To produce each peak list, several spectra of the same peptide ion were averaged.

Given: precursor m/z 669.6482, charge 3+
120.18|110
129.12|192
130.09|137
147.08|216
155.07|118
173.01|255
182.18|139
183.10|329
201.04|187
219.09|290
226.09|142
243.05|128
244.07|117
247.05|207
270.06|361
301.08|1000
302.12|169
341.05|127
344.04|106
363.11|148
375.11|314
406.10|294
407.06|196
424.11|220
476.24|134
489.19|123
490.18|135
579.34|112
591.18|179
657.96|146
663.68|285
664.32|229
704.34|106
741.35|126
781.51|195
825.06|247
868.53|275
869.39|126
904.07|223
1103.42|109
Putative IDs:
1. EAASSSDQKFDHIDISEK - 0.99
Modified residues: none
Monoisotopic mass: 2005.9229 Da
Order not shown by the fragments: E1-A2, S6-K9, F10-H12, S16-E17
Fragment ions: 129.12 (y1-H2O) | 147.08 (y1) | 173.01 (a2) | 182.18 (y3²⁺) | 183.10 (b2-H2O) | 201.04 (b2) | 341.05 (b4-H2O) | 363.11 (y3) | 476.24 (y4) | 579.34 (y15³⁺) | 591.18 (y5) | 663.68 (precursor-H2O³⁺) | 704.34 (y6) | 781.51 (y13²⁺) | 825.06 (y14²⁺) | 868.53 (y15²⁺) | 904.07 (y16²⁺) | 1103.42 (y9)

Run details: Source species: Zea mays. Spectra were acquired by HCD fragmentation. Fragment masses are of low resolution, good to about 0.5 m/z.